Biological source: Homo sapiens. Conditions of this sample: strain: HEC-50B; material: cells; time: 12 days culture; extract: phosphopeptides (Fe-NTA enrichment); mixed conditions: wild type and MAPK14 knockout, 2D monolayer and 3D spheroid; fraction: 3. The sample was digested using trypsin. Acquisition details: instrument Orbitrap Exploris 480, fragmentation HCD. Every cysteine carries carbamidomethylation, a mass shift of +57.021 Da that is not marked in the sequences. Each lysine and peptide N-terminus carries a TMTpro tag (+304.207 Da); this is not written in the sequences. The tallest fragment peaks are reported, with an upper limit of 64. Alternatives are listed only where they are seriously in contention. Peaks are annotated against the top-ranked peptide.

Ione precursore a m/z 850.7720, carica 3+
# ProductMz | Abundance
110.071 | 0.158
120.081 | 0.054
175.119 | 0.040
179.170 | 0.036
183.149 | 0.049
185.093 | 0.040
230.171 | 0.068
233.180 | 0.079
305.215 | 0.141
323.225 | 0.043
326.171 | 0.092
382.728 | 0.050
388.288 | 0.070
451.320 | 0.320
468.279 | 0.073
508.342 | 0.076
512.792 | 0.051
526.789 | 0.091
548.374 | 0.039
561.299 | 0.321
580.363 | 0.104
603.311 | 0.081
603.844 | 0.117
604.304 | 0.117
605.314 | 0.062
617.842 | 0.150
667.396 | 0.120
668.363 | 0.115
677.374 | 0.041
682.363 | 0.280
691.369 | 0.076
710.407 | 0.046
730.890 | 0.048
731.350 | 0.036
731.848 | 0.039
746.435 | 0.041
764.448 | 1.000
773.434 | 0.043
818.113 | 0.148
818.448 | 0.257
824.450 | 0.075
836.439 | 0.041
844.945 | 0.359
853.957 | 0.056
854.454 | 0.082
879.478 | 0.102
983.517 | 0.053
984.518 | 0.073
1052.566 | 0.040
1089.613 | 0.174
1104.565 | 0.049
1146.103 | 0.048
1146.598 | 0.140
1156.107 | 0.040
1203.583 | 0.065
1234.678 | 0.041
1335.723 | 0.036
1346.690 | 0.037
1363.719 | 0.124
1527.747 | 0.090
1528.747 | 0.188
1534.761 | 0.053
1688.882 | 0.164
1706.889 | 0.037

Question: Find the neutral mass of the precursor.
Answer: Take the m/z, subtract 1.00728, multiply what remains by 3, and you get 2549.294 Da.

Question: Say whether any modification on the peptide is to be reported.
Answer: Yes, this peptide has phosphorylation on S7.

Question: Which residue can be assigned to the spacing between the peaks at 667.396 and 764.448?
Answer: A difference of 97.052 is observed; it matches proline (P), residue mass 97.053.

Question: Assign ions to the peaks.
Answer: 451.320: y_1; 580.363: y_2; 667.396: y_3; 764.448: y_4; 382.728: y_4 2+; 879.478: y_5; 1089.613: y_7; 468.279: b_1; 710.407: b_3; 1052.566: b_6; 526.789: b_6 2+; 731.350: b_9 2+; 746.435: y_4-H2O; 561.299: b_7-H3PO4 2+; 1234.678: b_8-H3PO4; 617.842: b_8-H3PO4 2+; 1363.719: b_9-H3PO4; 682.363: b_9-H3PO4 2+; 730.890: b_10-H3PO4 2+; 1688.882: b_12-H3PO4; 844.945: b_12-H3PO4 2+; 818.113: prec-H3PO4 3+; 185.093: PS internal; 326.171: PLD internal; 305.215: whole tag; 731.848: b_9 2+ 13C; 818.448: prec-H3PO4 3+ 13C

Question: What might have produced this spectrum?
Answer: YLERGES(ph)IEPLDPSEK - 99%

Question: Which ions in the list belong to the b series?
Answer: b1, b3, b6 and b9.

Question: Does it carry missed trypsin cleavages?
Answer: Missed cleavage count: 1; located after R4.

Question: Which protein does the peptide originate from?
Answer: Receptor tyrosine-protein kinase erbB-3 (ERBB3, P21860), residues 680 to 695.